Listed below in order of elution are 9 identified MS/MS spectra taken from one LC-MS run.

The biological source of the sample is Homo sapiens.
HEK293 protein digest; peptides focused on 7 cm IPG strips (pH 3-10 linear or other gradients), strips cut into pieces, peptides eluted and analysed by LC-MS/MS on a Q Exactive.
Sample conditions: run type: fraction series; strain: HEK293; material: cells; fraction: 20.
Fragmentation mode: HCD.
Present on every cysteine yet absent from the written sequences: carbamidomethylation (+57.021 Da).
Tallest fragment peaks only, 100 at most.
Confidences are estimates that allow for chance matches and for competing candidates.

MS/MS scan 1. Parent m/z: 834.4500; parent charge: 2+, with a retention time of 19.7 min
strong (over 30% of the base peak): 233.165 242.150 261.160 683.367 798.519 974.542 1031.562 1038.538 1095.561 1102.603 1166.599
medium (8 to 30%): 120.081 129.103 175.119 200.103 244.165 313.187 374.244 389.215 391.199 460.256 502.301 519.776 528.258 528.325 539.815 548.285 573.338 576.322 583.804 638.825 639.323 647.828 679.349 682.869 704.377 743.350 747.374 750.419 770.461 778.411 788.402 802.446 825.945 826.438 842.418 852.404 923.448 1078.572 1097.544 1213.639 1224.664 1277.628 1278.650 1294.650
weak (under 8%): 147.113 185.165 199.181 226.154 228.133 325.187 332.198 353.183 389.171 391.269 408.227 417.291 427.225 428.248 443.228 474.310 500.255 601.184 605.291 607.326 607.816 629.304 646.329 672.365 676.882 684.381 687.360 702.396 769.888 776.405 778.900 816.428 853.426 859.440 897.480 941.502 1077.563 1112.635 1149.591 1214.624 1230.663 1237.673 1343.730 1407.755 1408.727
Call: LFLQAGPVVNTHM(+15.99)PK
Estimated confidence: 99%
Share of listed intensity explained: 69%; Cleavages seen: 13 of 14
Explained peaks: 120.081 -> immonium F | 129.103 -> y1-18 | 147.113 -> y1 | 200.103 -> internal QA | 226.154 -> y2-18 | 233.165 -> a2 | 242.150 -> internal LQ | 244.165 -> y2 | 261.160 -> b2 | 313.187 -> internal LQA | 325.187 -> internal AGPV | 374.244 -> b3 | 389.215 -> internal FLQ | 391.199 -> y3 | 460.256 -> internal FLQA | 474.310 -> a4 | 502.301 -> b4 | 519.776 -> y9^2 | 528.258 -> y4 | 548.285 -> y10^2 | 573.338 -> b5 | 583.804 -> y11^2 | 629.304 -> y5 | 638.825 -> y12-18^2 | 639.323 -> y12-17^2 | 647.828 -> y12^2 | 679.349 -> y6-64 | 704.377 -> y13^2 | 743.350 -> y6 | 802.446 -> precursor-64^2 | 825.945 -> precursor-17^2 | 842.418 -> y7 | 941.502 -> y8 | 974.542 -> y9-64 | 1031.562 -> y10-64 | 1038.538 -> y9 | 1077.563 -> y10-18 | 1095.561 -> y10 | 1102.603 -> y11-64 | 1149.591 -> y11-17 | 1166.599 -> y11 | 1230.663 -> y12-64 | 1277.628 -> y12-17 | 1294.650 -> y12 | 1407.755 -> y13

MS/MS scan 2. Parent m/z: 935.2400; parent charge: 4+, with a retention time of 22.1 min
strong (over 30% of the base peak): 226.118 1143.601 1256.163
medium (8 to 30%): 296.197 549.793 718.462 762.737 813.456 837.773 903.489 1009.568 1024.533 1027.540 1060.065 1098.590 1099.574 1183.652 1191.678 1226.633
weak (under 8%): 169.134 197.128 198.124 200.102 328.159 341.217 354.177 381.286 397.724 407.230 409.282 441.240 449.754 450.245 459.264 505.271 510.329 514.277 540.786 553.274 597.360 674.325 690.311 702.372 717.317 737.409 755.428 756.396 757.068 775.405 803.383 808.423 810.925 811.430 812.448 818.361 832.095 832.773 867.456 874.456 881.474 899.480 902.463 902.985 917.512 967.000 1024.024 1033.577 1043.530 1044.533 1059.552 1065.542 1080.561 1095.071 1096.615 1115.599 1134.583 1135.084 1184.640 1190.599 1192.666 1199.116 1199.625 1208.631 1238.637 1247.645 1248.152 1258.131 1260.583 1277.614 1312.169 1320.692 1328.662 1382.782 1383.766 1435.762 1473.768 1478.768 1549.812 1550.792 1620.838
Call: PVVLTSGTGSQAQPQPAANQALAAGTHSSPVPGSIGVAGR as its M+1 isotope
Estimated confidence: 90%
Share of listed intensity explained: 74%; Cleavages seen: 27 of 39
Explained peaks: 169.134 -> a2 | 197.128 -> b2 | 198.124 -> internal QP-28 | 200.102 -> internal QA | 226.118 -> internal QP | 296.197 -> b3 | 328.159 -> internal QAQ | 341.217 -> internal IGVA | 354.177 -> internal QPQ | 381.286 -> a4 | 407.230 -> y9^2 | 409.282 -> b4 | 459.264 -> y5 | 510.329 -> b5 | 553.274 -> internal PAANQA | 597.360 -> b6 | 702.372 -> y15-18^2 | 737.409 -> b8-18 | 755.428 -> b8 | 762.737 -> y25^3 | 775.405 -> y17^2 | 810.925 -> y18^2 | 811.430 -> y18^2+i | 812.448 -> b9 | 813.456 -> y9 | 837.773 -> y27^3 | 867.456 -> y19^2 | 881.474 -> b10-18 | 899.480 -> b10 | 902.985 -> y20^2 | 903.489 -> y20^2+i | 967.000 -> y21^2 | 1009.568 -> y11 | 1024.024 -> y22^2 | 1024.533 -> y22^2+i | 1027.540 -> b11 | 1059.552 -> y23^2 | 1080.561 -> b12-18 | 1095.071 -> y24^2 | 1096.615 -> y12 | 1098.590 -> b12 | 1134.583 -> y25-18^2 | 1135.084 -> y25-17^2 | 1143.601 -> y25^2 | 1183.652 -> y13 | 1199.116 -> y26-17^2 | 1199.625 -> y26-17^2+i | 1208.631 -> b13-18 | 1226.633 -> b13 | 1247.645 -> y27-17^2 | 1248.152 -> y27-17^2+i | 1256.163 -> y27^2 | 1312.169 -> b28-18^2 | 1320.692 -> y14 | 1478.768 -> y16 | 1549.812 -> y17 | 1620.838 -> y18

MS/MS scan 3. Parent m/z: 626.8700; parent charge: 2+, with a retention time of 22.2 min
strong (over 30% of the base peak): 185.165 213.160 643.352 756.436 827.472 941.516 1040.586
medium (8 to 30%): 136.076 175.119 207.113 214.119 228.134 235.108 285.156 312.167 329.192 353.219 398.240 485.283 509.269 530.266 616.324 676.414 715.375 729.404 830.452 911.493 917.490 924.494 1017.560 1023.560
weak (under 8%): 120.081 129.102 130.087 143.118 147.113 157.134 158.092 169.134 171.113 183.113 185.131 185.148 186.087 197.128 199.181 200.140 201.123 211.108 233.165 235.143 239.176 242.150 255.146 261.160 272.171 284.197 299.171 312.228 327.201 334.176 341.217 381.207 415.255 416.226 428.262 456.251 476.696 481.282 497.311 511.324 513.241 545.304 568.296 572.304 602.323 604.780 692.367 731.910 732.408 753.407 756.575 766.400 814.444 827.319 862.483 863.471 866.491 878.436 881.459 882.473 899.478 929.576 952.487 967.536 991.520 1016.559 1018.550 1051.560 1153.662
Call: VLVNAIINSGPR
Estimated confidence: 99%
Share of listed intensity explained: 61%; Cleavages seen: 11 of 11
Explained peaks: 158.092 -> y1-17 | 175.119 -> y1 | 185.165 -> a2 | 186.087 -> internal NA | 200.140 -> internal IN-28 | 213.160 -> b2 | 214.119 -> internal VN | 228.134 -> internal IN | 255.146 -> y2-17 | 272.171 -> y2 | 285.156 -> internal VNA | 299.171 -> internal NAI | 312.167 -> y3-17 | 312.228 -> b3 | 327.201 -> internal LVN | 329.192 -> y3 | 341.217 -> internal IIN | 398.240 -> internal LVNA | 416.226 -> y4 | 497.311 -> b5 | 513.241 -> y5-17 | 530.266 -> y5 | 643.352 -> y6 | 756.436 -> y7 | 827.472 -> y8 | 924.494 -> y9-17 | 941.516 -> y9 | 1023.560 -> y10-17 | 1040.586 -> y10 | 1153.662 -> y11

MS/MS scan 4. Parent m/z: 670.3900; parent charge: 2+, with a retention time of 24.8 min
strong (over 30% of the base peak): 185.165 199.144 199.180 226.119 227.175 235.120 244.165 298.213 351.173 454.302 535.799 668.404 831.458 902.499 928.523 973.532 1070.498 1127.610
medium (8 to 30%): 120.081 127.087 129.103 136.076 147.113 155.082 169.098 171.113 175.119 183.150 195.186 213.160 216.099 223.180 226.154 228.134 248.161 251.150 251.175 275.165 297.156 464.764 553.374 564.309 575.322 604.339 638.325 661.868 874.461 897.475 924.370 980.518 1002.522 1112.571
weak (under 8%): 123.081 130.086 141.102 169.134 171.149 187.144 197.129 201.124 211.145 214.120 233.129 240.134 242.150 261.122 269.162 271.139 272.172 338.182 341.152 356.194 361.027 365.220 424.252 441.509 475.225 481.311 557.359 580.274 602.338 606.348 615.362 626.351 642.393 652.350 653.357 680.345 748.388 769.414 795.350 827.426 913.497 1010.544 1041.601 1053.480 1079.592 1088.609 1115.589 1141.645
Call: VLGPAAYN(+0.98)VPLPK
Estimated confidence: 90%
Share of listed intensity explained: 40%; Cleavages seen: 10 of 12
Explained peaks: 129.103 -> y1-18 | 130.086 -> y1-17 | 136.076 -> immonium Y | 147.113 -> y1 | 185.165 -> a2 | 213.160 -> b2 | 226.119 -> internal GPA | 226.154 -> y2-18 | 240.134 -> internal PAA | 244.165 -> y2 | 297.156 -> internal GPAA | 454.302 -> y4 | 535.799 -> y10^2 | 553.374 -> y5 | 564.309 -> y11^2 | 661.868 -> precursor-17^2 | 668.404 -> y6 | 831.458 -> y7 | 902.499 -> y8 | 973.532 -> y9 | 1127.610 -> y11

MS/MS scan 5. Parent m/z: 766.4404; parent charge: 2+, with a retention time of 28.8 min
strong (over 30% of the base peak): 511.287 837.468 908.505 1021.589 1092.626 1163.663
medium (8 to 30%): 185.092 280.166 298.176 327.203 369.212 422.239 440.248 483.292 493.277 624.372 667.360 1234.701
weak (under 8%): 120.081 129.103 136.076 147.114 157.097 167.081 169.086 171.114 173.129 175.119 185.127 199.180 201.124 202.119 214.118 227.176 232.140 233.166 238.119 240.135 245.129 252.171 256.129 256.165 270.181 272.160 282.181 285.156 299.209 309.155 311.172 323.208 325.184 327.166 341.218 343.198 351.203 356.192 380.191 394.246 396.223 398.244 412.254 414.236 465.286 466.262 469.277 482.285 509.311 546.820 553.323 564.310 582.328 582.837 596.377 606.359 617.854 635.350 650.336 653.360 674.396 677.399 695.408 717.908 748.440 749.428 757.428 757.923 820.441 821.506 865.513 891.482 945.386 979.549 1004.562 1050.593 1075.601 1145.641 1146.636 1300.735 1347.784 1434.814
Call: PSIAAAIAAVNALHGR
Estimated confidence: 99%
Share of listed intensity explained: 84%; Cleavages seen: 13 of 15
Explained peaks: 157.097 -> a2 | 167.081 -> b2-18 | 171.114 -> internal AV | 173.129 -> internal SI-28 | 175.119 -> y1 | 185.092 -> b2 | 185.127 -> internal IA | 201.124 -> internal SI | 214.118 -> internal VN | 232.140 -> y2 | 256.165 -> internal IAA | 270.181 -> a3 | 272.160 -> internal SIA | 280.166 -> b3-18 | 285.156 -> internal AVN | 298.176 -> b3 | 327.203 -> internal IAAA | 341.218 -> a4 | 343.198 -> internal SIAA | 351.203 -> b4-18 | 356.192 -> internal AAVN | 369.212 -> b4 | 412.254 -> a5 | 422.239 -> b5-18 | 440.248 -> b5 | 482.285 -> y4 | 483.292 -> a6 | 493.277 -> b6-18 | 511.287 -> b6 | 546.820 -> y11^2 | 553.323 -> y5 | 596.377 -> a7 | 606.359 -> b7-18 | 617.854 -> y13^2 | 624.372 -> b7 | 650.336 -> y6-17 | 667.360 -> y6 | 674.396 -> y14^2 | 677.399 -> b8-18 | 695.408 -> b8 | 717.908 -> y15^2 | 748.440 -> b9-18 | 757.428 -> precursor-18^2 | 757.923 -> precursor-17^2 | 820.441 -> y8-17 | 837.468 -> y8 | 865.513 -> b10 | 891.482 -> y9-17 | 908.505 -> y9 | 979.549 -> b11 | 1004.562 -> y10-17 | 1021.589 -> y10 | 1050.593 -> b12 | 1075.601 -> y11-17 | 1092.626 -> y11 | 1234.701 -> y13 | 1300.735 -> b14 | 1347.784 -> y14 | 1434.814 -> y15

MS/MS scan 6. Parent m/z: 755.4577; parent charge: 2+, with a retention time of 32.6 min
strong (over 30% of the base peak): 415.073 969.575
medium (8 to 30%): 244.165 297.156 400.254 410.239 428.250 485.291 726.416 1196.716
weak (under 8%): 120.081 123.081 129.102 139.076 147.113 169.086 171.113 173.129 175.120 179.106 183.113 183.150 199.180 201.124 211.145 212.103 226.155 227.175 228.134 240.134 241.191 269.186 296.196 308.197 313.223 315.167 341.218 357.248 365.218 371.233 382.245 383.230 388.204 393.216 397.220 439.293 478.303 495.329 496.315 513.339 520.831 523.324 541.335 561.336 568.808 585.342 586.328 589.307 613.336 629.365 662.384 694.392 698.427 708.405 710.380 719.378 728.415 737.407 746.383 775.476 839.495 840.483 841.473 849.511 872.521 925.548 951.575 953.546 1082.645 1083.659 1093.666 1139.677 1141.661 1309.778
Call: LSLGGLPPLTGFLPK
Estimated confidence: 99%
Share of listed intensity explained: 65%; Cleavages seen: 12 of 14
Explained peaks: 120.081 -> immonium F | 129.102 -> y1-18 | 147.113 -> y1 | 171.113 -> internal LG | 173.129 -> a2 | 183.113 -> b2-18 | 183.150 -> internal LP-28 | 201.124 -> b2 | 211.145 -> internal LP | 226.155 -> y2-18 | 228.134 -> internal LGG | 244.165 -> y2 | 296.196 -> b3-18 | 308.197 -> internal LPP | 315.167 -> internal SLGG | 341.218 -> internal LGGL | 357.248 -> y3 | 365.218 -> internal GLPP | 371.233 -> b4 | 400.254 -> a5 | 410.239 -> b5-18 | 428.250 -> b5 | 485.291 -> y9^2 | 513.339 -> a6 | 523.324 -> b6-18 | 541.335 -> b6 | 561.336 -> y5 | 613.336 -> internal PPLTGF | 629.365 -> internal PLTGFL | 662.384 -> y6 | 775.476 -> y7 | 872.521 -> y8 | 951.575 -> y9-18 | 969.575 -> y9 | 1082.645 -> y10 | 1139.677 -> y11 | 1196.716 -> y12 | 1309.778 -> y13

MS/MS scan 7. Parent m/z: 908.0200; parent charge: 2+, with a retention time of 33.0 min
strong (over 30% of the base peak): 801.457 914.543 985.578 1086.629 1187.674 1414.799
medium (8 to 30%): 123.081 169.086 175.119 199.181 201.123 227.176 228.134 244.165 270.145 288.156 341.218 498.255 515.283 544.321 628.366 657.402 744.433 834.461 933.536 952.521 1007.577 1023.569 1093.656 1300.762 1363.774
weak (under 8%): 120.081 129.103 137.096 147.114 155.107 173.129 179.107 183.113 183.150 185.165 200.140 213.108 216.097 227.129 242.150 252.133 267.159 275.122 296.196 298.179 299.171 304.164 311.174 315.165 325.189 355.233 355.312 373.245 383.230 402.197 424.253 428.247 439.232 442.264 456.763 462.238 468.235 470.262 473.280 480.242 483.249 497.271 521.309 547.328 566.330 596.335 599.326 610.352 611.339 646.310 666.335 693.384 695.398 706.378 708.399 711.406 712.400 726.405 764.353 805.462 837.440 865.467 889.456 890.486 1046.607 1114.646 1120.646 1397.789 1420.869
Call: ISSINLTTALGSLANIAR
Estimated confidence: 99%
Share of listed intensity explained: 66%; Cleavages seen: 14 of 17
Explained peaks: 173.129 -> a2 | 175.119 -> y1 | 183.113 -> b2-18 | 200.140 -> internal IN-28 | 201.123 -> b2 | 228.134 -> internal IN | 242.150 -> internal ALG | 270.145 -> b3-18 | 288.156 -> b3 | 299.171 -> internal LAN | 315.165 -> internal SIN | 341.218 -> internal INL | 383.230 -> b4-18 | 402.197 -> internal SSIN | 428.247 -> internal SINL | 442.264 -> internal INLT | 473.280 -> y4 | 497.271 -> b5-18 | 498.255 -> b5-17 | 515.283 -> b5 | 544.321 -> y5 | 610.352 -> b6-18 | 611.339 -> b6-17 | 628.366 -> b6 | 657.402 -> y6 | 711.406 -> b7-18 | 744.433 -> y7 | 801.457 -> y8 | 914.543 -> y9 | 985.578 -> y10 | 1086.629 -> y11 | 1187.674 -> y12 | 1300.762 -> y13 | 1414.799 -> y14

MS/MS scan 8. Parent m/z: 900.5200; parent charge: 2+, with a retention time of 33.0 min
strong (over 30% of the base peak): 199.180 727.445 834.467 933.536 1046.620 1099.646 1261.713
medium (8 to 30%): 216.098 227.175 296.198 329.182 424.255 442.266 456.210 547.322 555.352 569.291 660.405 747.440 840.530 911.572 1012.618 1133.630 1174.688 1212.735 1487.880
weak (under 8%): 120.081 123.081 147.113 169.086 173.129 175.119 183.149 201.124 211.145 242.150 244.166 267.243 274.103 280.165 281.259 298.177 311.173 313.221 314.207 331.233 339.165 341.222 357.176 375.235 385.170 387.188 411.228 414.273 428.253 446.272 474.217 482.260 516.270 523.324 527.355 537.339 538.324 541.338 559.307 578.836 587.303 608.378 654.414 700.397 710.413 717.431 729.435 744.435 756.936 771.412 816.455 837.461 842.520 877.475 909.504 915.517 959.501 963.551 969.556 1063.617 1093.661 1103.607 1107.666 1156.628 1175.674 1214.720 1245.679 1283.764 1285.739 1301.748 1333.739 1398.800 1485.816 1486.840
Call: (+42.01)-NRLISQIVSSITASLR
Estimated confidence: 99%
Share of listed intensity explained: 58%; Cleavages seen: 12 of 15
Explained peaks: 173.129 -> internal IS-28 | 175.119 -> y1 | 199.180 -> internal LI-28 | 201.124 -> internal IS | 216.098 -> internal SQ | 227.175 -> internal LI | 242.150 -> internal QI | 296.198 -> internal LIS-18 | 311.173 -> internal ISQ-18 | 314.207 -> internal LIS | 329.182 -> internal ISQ | 375.235 -> y3 | 428.253 -> internal SQIV | 442.266 -> internal LISQ | 446.272 -> y4 | 547.322 -> y5 | 578.836 -> y11-18^2 | 660.405 -> y6 | 729.435 -> y7-18 | 744.435 -> y14^2 | 747.440 -> y7 | 816.455 -> y8-18 | 834.467 -> y8 | 915.517 -> y9-18 | 933.536 -> y9 | 1046.620 -> y10 | 1174.688 -> y11 | 1261.713 -> y12 | 1487.880 -> y14

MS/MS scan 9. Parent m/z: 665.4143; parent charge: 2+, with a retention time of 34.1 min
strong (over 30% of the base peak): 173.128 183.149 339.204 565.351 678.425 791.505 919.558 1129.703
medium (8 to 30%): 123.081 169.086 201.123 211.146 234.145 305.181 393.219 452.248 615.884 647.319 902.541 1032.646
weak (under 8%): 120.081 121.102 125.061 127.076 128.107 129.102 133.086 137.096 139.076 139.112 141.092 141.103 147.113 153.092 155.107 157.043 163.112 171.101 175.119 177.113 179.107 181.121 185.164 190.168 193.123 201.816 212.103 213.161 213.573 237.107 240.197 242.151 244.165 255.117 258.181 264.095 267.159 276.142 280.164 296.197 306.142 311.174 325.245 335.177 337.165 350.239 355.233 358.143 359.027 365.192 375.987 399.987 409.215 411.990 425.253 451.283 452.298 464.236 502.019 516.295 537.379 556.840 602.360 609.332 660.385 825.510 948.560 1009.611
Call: VTPLQLLLFASK
Estimated confidence: 99%
Share of listed intensity explained: 66%; Cleavages seen: 10 of 11
Explained peaks: 120.081 -> immonium F | 129.102 -> y1-18 | 147.113 -> y1 | 173.128 -> a2 | 183.149 -> internal PL-28 | 201.123 -> b2 | 211.146 -> internal PL | 234.145 -> y2 | 242.151 -> internal LQ | 280.164 -> b3-18 | 305.181 -> y3 | 306.142 -> internal FAS | 339.204 -> internal PLQ | 355.233 -> internal LQL | 451.283 -> y8-18^2 | 452.248 -> y4 | 556.840 -> y10-17^2 | 565.351 -> y10^2 | 615.884 -> y11^2 | 678.425 -> y6 | 791.505 -> y7 | 902.541 -> y8-17 | 919.558 -> y8 | 1032.646 -> y9 | 1129.703 -> y10